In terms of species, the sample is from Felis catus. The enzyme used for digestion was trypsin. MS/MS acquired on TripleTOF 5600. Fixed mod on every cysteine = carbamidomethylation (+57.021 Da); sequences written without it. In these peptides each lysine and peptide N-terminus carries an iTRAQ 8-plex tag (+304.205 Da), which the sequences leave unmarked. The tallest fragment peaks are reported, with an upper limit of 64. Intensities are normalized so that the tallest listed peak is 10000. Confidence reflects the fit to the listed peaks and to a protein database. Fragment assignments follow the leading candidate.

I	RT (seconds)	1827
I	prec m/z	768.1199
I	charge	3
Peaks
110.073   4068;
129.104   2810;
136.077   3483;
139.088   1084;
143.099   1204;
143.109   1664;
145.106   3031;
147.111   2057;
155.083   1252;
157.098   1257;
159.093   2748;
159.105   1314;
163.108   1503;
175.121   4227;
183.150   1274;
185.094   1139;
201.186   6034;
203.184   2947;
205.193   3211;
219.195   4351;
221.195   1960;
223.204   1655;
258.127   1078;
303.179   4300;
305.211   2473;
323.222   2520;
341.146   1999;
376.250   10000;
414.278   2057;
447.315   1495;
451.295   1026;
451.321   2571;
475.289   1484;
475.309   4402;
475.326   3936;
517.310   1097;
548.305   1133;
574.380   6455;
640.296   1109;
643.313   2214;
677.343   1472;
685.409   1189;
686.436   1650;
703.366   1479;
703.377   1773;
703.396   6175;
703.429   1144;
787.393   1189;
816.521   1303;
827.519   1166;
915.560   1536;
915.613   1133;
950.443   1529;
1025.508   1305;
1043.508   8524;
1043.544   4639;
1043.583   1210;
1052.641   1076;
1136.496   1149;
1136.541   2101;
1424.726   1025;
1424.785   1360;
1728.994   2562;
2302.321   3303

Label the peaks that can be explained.
175.12 [y(1) +R]; 159.11 [y(3) 2+ +AA]; 517.31 [y(5) +IS]; 703.40 [y(6) +W]; 1043.54 [y(9) +PQD]; 1728.99 [y(13)]; 376.25 [b(1) +A]; 475.33 [b(2) +V]; 574.38 [b(3) +V]; 827.52 [b(6) +PGV]; 1025.51 [y(9)-H2O]; 447.32 [a(2)]; 159.09 [imm(W)]

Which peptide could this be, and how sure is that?
  AVVPGVKPQDWISAAR (0.99)